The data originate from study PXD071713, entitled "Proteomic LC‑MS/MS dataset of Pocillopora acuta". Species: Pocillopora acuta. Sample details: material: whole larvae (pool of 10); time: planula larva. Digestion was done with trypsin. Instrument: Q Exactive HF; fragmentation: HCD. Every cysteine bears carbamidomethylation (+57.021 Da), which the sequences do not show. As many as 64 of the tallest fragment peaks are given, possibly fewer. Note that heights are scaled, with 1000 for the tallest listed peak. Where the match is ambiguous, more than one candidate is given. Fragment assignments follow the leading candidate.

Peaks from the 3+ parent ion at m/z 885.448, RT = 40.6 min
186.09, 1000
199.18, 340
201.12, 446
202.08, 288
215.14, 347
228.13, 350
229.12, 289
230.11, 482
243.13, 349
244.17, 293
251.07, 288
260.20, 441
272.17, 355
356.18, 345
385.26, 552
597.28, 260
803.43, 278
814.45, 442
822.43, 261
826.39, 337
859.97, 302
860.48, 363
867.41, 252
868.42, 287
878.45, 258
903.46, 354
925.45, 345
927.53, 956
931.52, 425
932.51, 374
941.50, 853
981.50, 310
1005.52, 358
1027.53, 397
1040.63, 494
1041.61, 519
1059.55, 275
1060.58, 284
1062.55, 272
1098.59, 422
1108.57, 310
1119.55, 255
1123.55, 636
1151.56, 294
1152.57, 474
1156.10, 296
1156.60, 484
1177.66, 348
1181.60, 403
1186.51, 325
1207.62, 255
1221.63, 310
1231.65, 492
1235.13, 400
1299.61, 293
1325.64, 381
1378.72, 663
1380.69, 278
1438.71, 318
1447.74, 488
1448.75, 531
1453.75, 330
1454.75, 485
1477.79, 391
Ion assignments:
186.09  b2
230.11  AGT internal
260.20  y2
803.43  y15++
859.97  y16++
931.52  y9
932.51  y17-H2O++
941.50  y17++
1098.59  y20++
1156.10  y21++
1156.60  y11-H2O
1231.65  y12
1235.13  y23++
1378.72  y13
1477.79  y14
ID: NAGTDSNIYLQVFGDKGDTGVIELK
Certainty: probable
Modifications: none
Theoretical neutral mass: 2653.3235 Da
Explained intensity: 29%
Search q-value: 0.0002
Observed mass: 2653.322 Da